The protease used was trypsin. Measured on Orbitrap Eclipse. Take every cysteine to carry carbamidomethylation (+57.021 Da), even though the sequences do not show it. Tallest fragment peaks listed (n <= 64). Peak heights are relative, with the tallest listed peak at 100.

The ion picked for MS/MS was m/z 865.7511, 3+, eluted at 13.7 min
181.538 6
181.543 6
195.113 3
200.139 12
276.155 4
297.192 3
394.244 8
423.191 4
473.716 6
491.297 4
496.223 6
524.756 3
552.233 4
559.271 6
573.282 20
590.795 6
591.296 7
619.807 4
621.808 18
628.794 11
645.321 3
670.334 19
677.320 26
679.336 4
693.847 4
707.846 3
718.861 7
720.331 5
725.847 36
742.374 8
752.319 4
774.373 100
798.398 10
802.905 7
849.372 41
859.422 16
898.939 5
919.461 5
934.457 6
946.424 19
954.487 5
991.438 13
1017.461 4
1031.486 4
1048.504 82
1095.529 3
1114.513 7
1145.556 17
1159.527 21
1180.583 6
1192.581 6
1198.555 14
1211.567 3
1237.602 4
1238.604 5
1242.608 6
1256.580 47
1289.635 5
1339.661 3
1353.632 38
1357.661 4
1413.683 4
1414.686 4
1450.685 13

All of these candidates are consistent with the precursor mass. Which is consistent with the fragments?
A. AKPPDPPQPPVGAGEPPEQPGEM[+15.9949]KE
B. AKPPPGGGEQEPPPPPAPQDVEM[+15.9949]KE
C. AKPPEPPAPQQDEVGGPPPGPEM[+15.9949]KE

B

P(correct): 99%
Marked peaks: 774.37 (y14++), 1048.50 (b11+), 1256.58 (y11+), 1353.63 (y12+), 725.85 (y13++), 677.32 (y12++), 1159.53 (y10+), 573.28 (b12++), 670.33 (b14++), 621.81 (b13++), 1145.56 (b12+), 1198.56 (y23++), 1450.69 (y13+), 991.44 (y8+), 200.14 (b2+), 628.79 (y11++), 742.37 (y14-CH4SO++), 394.24 (b4+), 718.86 (b15++), 802.91 (b17++), 1242.61 (b13+), 1192.58 (y11-CH4SO+), 496.22 (y8++), 1289.64 (y12-CH4SO+), 919.46 (b10+), 423.19 (y3+), 1031.49 (b11-NH3+), 491.30 (b5+), 693.85 (y13-CH4SO++), 552.23 (y4+), 276.16 (y2+), 195.11 (internal PP), 645.32 (y12-CH4SO++), 1339.66 (b14+), 1095.53 (y10-CH4SO+), 297.19 (b3+), 524.76 (b11++)